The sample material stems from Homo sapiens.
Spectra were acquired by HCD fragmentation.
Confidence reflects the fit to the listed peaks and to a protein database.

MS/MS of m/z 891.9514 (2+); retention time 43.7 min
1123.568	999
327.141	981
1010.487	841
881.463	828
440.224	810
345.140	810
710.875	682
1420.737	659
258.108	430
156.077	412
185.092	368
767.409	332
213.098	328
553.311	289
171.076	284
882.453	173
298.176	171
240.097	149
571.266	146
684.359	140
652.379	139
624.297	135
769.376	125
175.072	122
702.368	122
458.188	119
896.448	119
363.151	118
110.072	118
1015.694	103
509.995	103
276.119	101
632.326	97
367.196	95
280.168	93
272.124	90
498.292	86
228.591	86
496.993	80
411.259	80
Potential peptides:
  SSTSPSIINEDVIINGH (99%)
PTMs: none | Elemental formula: C75H123N21O29 | Calculated mass: 1781.8796 Da | Precursor mass error: +4.9 ppm | Share of listed intensity explained: 77% | Protein match: Polyadenylate-binding protein-interacting protein 2 (PAIP2, Q9BPZ3) | Location: 7-23 | Taxon: Homo sapiens
Interpreted peaks:
1123.568	999 <y10>
327.141	981 <y3>
1010.487	841 <y9>
881.463	828 <?>
440.224	810 <y4>
345.140	810 <b4-H2O>
710.875	682 <y13(2+)>
1420.737	659 <y13>
258.108	430 <b3-H2O>
156.077	412 <y1>
185.092	368 <internal SP>
767.409	332 <y7>
213.098	328 <y2>
553.311	289 <y5>
171.076	284 <?>
882.453	173 <?>
298.176	171 <internal PSI>
240.097	149 <?>
571.266	146 <?>
684.359	140 <?>
652.379	139 <y6>
624.297	135 <?>
769.376	125 <?>
175.072	122 <b2>
702.368	122 <y13-NH3(2+)>
458.188	119 <internal NEDV>
896.448	119 <y8>
363.151	118 <b4>
110.072	118 <imm(H)>
1015.694	103 <?>
509.995	103 <?>
276.119	101 <b3>
632.326	97 <?>
367.196	95 <?>
280.168	93 <?>
272.124	90 <internal SPS>
498.292	86 <?>
228.591	86 <?>
496.993	80 <?>
411.259	80 <internal PSII>